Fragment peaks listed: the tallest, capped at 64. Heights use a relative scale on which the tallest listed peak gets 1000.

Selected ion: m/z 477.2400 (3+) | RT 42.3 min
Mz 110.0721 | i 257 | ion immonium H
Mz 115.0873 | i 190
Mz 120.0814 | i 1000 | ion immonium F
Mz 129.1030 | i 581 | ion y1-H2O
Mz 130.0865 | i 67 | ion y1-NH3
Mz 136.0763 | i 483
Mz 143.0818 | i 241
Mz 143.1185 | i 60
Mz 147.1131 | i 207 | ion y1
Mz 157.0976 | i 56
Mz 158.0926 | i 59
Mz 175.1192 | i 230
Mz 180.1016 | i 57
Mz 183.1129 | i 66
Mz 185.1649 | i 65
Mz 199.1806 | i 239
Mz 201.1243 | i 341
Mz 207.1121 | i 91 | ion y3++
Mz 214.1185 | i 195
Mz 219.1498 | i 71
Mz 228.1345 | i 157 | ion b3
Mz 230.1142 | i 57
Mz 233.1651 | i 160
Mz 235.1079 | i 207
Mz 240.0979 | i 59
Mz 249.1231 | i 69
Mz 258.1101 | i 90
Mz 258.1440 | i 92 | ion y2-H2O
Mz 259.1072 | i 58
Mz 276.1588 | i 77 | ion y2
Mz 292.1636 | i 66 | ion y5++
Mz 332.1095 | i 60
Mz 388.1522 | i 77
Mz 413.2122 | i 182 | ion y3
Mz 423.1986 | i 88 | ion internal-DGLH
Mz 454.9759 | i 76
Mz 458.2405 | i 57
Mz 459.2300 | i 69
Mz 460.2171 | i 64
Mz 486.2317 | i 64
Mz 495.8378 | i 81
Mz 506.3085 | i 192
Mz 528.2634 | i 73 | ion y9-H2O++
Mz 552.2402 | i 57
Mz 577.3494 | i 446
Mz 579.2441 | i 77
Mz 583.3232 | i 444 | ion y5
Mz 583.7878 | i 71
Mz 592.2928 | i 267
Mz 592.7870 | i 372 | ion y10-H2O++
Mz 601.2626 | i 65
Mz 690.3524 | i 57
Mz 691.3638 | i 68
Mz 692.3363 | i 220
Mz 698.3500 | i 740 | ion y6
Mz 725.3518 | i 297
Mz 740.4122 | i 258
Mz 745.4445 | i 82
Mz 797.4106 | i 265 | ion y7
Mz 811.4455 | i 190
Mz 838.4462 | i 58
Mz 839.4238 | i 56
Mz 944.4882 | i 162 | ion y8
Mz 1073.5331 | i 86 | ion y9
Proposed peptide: AGVQ[+0.9840]EFVDGLHEK 75% or AGVQEFVDGLHEK selected as M+1 25%
Protein match: Protein TASOR (TASOR, Q9UK61) | Position in protein: 1072-1084 | Protein's organism: Homo sapiens

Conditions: The specimen is from Homo sapiens. Proteins were proteolysed with trypsin. Ion dissociation was performed by HCD.